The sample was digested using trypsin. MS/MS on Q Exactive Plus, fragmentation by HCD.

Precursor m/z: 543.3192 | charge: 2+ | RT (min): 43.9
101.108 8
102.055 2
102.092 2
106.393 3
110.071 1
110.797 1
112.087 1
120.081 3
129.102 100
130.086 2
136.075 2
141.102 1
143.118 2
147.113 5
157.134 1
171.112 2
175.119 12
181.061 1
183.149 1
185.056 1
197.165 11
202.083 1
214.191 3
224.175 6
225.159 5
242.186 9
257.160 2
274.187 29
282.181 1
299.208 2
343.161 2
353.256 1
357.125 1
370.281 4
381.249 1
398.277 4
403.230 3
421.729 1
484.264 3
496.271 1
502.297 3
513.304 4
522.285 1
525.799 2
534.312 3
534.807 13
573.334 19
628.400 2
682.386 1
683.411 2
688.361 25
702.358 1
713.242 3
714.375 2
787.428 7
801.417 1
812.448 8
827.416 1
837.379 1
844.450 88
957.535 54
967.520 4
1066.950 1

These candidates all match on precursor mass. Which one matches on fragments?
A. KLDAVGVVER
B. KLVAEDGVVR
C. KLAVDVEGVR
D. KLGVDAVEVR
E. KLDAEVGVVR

Final answer: D, KLGVDAVEVR.

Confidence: very strong
Peaks accounted for: 844.450 is y8, 957.535 is y9, 274.187 is y2, 688.361 is y6, 573.334 is y5, 534.807 is p-NH3(2+), 175.119 is y1, 242.186 is b2, 101.108 is a1, 812.448 is b8, 787.428 is y7, 224.175 is b2-H2O, 225.159 is b2-NH3, 513.304 is b5, 370.281 is a4, 398.277 is b4, 502.297 is y4, 534.312 is p-H2O(2+), 403.230 is y3, 214.191 is a2, 299.208 is b3, 102.055 is immonium E, 143.118 is int LG-CO, 171.112 is int LG, 343.161 is int GVDA, 683.411 is b7, 282.181 is b3-NH3, 381.249 is b4-NH3, 827.416 is y8-NH3, 496.271 is b5-NH3, 112.087 is immonium R-NH3